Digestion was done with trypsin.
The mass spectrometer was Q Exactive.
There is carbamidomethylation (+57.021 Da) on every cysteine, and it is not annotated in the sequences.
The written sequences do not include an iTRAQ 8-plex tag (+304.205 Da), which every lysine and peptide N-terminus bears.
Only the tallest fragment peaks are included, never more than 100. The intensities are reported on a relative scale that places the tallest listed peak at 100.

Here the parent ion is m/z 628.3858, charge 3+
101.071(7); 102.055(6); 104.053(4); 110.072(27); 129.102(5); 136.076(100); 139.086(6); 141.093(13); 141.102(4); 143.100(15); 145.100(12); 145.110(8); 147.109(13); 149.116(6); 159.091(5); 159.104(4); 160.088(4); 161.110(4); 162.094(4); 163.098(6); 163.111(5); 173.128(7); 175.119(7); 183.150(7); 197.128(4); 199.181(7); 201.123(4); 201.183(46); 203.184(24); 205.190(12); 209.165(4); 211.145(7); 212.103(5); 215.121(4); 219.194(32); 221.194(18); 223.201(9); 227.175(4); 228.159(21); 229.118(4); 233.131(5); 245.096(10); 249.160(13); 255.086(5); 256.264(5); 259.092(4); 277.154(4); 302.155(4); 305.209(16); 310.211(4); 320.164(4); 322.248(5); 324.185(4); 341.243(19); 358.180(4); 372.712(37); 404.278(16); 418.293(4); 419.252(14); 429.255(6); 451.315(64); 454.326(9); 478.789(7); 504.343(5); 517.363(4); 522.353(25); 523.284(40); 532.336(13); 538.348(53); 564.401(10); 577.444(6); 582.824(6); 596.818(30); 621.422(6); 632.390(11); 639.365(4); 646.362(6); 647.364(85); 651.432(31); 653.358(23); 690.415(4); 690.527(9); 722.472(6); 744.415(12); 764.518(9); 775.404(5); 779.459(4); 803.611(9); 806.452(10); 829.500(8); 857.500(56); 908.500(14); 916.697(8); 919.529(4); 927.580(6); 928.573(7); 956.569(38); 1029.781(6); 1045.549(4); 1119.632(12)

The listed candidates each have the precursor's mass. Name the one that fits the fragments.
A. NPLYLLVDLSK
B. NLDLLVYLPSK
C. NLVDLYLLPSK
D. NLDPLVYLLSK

D
Matches among the b and y ions: 4 for A, 5 for B, 4 for C and 12 for D.

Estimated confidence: very high
Identified fragments: 136.076 -> immonium Y; 305.209 -> tag ion; 310.211 -> int. PLV; 419.252 -> b_1; 451.315 -> y_1; 504.343 -> a_2; 532.336 -> b_2; 538.348 -> y_2; 647.364 -> b_3; 651.432 -> y_3; 744.415 -> b_4; 764.518 -> y_4; 829.500 -> a_5; 857.500 -> b_5; 927.580 -> y_5; 928.573 -> a_6; 956.569 -> b_6; 1119.632 -> b_7